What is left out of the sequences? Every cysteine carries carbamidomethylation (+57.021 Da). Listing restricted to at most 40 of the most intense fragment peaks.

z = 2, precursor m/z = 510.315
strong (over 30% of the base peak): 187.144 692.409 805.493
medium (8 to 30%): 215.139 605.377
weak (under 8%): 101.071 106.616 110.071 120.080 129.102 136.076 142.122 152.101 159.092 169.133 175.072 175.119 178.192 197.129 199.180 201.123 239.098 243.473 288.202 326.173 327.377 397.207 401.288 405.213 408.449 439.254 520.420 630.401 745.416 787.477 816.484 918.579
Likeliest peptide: TILSGFIIR [high, 99%]
Matched intensity: 85%; Neutral mass: 1018.615 Da; Order taken from the database: G5-F6
Fragment ions:
m/z 175.119: y1
m/z 288.202: y2
m/z 401.288: y3
m/z 605.377: y5
m/z 692.409: y6
m/z 805.493: y7
m/z 918.579: y8
m/z 215.139: b2
m/z 787.477: y7-H2O
m/z 197.129: b2-H2O
m/z 187.144: a2
m/z 201.123: int LS
m/z 405.213: int LSGF
m/z 120.080: F immonium

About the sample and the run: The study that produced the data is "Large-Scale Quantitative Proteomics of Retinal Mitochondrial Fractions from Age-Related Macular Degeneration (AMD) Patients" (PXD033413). Sample from Homo sapiens. Recorded for this sample: material: retinal pigment epithelium, organelle-enriched fraction; clinical group: no AMD (Minnesota Grading System stage 1). The digest was prepared with trypsin. Mass spectrometer: Orbitrap Fusion Lumos.